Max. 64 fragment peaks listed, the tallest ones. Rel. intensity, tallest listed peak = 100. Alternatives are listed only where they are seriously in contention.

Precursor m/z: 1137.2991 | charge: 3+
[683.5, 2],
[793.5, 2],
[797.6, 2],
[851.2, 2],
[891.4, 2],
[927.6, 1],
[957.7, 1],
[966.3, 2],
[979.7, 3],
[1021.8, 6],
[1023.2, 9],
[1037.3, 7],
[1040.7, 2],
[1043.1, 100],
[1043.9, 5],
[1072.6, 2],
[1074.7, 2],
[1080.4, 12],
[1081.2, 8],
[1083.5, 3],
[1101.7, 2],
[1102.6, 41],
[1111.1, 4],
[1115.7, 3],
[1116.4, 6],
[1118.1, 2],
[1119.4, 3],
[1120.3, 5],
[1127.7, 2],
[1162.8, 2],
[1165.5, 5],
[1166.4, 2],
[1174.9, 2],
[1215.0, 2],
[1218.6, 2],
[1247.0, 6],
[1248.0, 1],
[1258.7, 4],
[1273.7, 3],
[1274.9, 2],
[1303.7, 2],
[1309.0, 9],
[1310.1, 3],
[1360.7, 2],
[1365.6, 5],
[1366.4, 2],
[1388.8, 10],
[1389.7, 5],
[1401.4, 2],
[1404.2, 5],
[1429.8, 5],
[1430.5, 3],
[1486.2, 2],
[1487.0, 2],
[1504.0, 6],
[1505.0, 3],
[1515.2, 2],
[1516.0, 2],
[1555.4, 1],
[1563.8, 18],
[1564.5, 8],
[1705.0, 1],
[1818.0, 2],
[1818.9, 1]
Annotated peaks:
979.7: y_18(2+)
1023.2: y_19(2+) +S
1072.6: y_20(2+) +V
1116.4: y_21(2+) +S
1258.7: y_24(2+) +SVV
1309.0: y_25(2+) +T
1429.8: y_28(2+) +GAI
1563.8: y_31(2+) +PGN
1043.1: y_31(3+)
793.5: b_9
1080.4: b_12 +TSV
1081.2: b_12 M+1
Potential peptides:
1. GLLPGNGAITSVVSVSTGVSPQ[Deamidated]FIGKPEPIIM[Oxidation]VK (50%)
2. GLLPGNGAITSVVSVSTGVSPQ[Deamidated]FIGKP[Oxidation]EPIIMVK (5%)
3. GLLPGNGAITSVVSVSTGVSPQ[Deamidated]FIGKPEP[Oxidation]IIMVK (5%)
The site of the modification is ambiguous.
Observed mass: 3408.875 Da

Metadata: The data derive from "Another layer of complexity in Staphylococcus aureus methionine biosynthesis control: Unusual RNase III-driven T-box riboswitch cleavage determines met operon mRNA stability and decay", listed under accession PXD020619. Species of origin: Staphylococcus aureus subsp. aureus str. Newman. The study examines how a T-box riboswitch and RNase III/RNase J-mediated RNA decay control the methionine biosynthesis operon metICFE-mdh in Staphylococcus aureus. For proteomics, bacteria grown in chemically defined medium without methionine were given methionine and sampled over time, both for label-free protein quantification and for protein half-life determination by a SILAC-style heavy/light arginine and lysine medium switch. The sample: strain: Newman; material: cells; medium: chemically defined medium without methionine; treatment: methionine addition after methionine deprivation; dose: 10 mM methionine; time: 60 min after methionine addition; method: Orbitrap Elite, label-free. Protease used: trypsin. Fragmentation type: CID. Fragment m/z values are accurate only to about 0.5.